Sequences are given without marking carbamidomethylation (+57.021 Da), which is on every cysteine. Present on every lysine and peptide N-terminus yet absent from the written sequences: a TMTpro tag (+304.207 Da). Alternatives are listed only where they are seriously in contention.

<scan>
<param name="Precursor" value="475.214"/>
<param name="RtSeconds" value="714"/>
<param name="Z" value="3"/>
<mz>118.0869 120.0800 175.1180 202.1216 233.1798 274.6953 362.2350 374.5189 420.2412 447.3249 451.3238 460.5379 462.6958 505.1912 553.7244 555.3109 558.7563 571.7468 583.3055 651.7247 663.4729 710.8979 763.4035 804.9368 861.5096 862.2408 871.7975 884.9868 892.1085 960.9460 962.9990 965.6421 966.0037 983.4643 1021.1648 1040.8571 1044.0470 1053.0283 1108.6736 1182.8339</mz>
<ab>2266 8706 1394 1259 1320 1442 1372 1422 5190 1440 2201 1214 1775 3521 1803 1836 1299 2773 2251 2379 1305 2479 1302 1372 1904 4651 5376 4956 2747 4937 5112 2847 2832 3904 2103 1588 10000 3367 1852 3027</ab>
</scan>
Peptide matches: {"DCPDPCIGW": 0.60}
Observed mass: 1422.620 Da
Explained peaks: 420.24 -> b1+

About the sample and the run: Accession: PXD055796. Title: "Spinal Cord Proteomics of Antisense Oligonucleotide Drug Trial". Source species: Homo sapiens. Digestion was done with trypsin. Measured on Orbitrap Astral (HCD).